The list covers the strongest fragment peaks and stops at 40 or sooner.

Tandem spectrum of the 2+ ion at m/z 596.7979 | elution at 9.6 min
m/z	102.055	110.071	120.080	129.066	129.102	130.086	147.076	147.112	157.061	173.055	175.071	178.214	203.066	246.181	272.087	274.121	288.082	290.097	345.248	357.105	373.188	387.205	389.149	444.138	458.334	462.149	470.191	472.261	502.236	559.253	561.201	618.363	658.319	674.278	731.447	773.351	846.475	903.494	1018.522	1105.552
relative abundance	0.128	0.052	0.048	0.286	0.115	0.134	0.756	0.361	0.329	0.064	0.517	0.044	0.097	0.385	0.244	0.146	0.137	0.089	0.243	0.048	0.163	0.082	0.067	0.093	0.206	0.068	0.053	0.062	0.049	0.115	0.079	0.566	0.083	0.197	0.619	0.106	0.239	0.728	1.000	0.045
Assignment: SSDGDLC[Carbamidomethyl]LVVK
Reliability: 99%
Mods: carbamidomethylation on C7; Formula: C49H85N13O19S; Monoisotopic mass: 1191.5805 Da; Intensity explained: 86%; Bonds covered: 10 of 10; Observed mass: 1191.581 Da; Stretches of unproven order: none
Peak labels: 147.112 y1 +K; 246.181 y2 +V; 345.248 y3 +V; 458.334 y4 +L; 618.363 y5 +C[Carbamidomethyl]; 731.447 y6 +L; 846.475 y7 +D; 903.494 y8 +G; 1018.522 y9 +D; 1105.552 y10 +S; 175.071 b2 +SS; 290.097 b3 +D; 462.149 b5 +GD; 129.102 y1-18; 130.086 y1-17; 157.061 b2-18; 272.087 b3-18; 444.138 b5-18; 147.076 a2; 173.055 DG internal; 203.066 SD internal; 274.121 LC[Carbamidomethyl] internal; 288.082 DGD internal; 373.188 C[Carbamidomethyl]LV internal; 387.205 LC[Carbamidomethyl]L internal; 389.149 DLC[Carbamidomethyl] internal; 472.261 C[Carbamidomethyl]LVV internal; 502.236 DLC[Carbamidomethyl]L internal

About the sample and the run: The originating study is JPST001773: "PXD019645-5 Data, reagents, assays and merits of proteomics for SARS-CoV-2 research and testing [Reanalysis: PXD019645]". enzyme=trypsin. The data come from Orbitrap Fusion Lumos.